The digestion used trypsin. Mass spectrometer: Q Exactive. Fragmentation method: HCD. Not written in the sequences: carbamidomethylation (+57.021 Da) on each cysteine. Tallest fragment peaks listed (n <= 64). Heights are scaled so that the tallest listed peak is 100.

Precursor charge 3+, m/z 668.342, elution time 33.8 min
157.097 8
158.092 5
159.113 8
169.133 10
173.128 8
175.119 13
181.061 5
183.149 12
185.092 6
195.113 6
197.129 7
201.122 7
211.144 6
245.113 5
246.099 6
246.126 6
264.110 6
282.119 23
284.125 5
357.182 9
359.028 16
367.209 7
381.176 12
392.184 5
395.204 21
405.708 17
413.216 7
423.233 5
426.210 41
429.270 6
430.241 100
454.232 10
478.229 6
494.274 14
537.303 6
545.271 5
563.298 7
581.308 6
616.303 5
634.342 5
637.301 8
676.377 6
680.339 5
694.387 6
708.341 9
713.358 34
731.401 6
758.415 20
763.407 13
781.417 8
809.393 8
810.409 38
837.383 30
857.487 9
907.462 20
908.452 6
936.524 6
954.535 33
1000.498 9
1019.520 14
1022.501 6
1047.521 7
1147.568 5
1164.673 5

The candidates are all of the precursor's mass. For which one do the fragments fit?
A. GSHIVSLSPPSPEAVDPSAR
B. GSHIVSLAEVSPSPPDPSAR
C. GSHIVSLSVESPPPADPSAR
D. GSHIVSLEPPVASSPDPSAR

The answer is C, GSHIVSLSVESPPPADPSAR.

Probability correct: 0.99
Marked peaks: 175.119 y1; 430.241 y4; 545.271 y5; 616.303 y6; 713.358 y7; 357.182 y7^2; 810.409 y8; 405.708 y8^2; 907.462 y9; 454.232 y9^2; 282.119 b3; 395.204 b4; 494.274 b5; 581.308 b6; 694.387 b7; 781.417 b8; 158.092 y1-NH3; 413.216 y4-NH3; 264.110 b3-H2O; 563.298 b6-H2O; 676.377 b7-H2O; 763.407 b8-H2O; 367.209 a4; 157.097 internal SP-CO; 173.128 internal SL-CO; 185.092 internal SP; 195.113 internal PP; 201.122 internal SL; 284.125 internal PAD; 381.176 internal PPAD; 478.229 internal PPPAD